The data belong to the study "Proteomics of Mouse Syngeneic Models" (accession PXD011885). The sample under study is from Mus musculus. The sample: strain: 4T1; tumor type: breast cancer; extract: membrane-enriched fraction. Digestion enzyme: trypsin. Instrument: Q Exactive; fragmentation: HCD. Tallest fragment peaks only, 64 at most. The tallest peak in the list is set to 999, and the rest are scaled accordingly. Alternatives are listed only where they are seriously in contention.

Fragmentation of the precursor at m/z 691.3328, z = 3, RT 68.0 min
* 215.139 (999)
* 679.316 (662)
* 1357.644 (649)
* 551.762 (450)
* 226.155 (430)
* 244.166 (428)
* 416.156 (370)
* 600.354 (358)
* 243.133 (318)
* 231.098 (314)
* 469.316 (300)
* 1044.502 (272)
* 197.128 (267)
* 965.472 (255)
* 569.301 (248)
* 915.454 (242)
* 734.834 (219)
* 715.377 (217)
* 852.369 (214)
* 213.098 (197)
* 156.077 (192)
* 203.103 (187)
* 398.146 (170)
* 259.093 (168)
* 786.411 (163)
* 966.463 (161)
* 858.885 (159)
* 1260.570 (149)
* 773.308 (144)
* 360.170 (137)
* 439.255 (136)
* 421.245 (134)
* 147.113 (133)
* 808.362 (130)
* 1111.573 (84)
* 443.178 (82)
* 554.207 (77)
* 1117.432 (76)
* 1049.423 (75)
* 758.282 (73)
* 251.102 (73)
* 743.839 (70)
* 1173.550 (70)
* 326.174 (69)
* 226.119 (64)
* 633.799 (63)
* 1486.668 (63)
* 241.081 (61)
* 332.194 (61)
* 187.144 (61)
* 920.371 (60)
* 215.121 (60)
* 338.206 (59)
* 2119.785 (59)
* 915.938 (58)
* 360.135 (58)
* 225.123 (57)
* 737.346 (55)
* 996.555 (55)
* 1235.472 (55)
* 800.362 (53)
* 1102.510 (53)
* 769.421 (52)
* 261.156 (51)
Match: EIITEEPSEEEADMPKPK
Posterior probability: 99%
Could also be: none
Calculated mass: 2070.9667 Da
Intensity explained: 62%
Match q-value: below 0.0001
From protein: Nucleolar RNA helicase 2 (Ddx21, Q9JIK5)
Protein positions: 111-128
Organism: Mus musculus
Measured neutral mass: 2070.977 Da
Residues the ladder does not order: E1-I2, P15-K16
Explained peaks:
mz,ion
147.113,y1
203.103,internal TE-CO
215.139,a2
225.123,b2-H2O
226.155,y2-H2O
231.098,internal TE
241.081,internal EE-H2O
243.133,b2
244.166,y2
259.093,internal EE
338.206,b3-H2O
439.255,b4-H2O
443.178,internal EEPS
469.316,y4
600.354,y5
679.316,y12++
715.377,y6
734.834,y13-H2O++
743.839,y13++
786.411,y7
808.362,y14++
858.885,y15++
915.454,y8
1044.502,y9
1173.550,y10
1260.570,y11
1357.644,y12
1486.668,y13
Likely co-fragmented peptide: DYHLDEFEANK/2 at m/z 690.81, with y2 261.156, y3 332.194, b3 416.156, y6 737.346, b6 773.308, y7 852.369, b7 920.371, b8 1049.423, y9 1102.510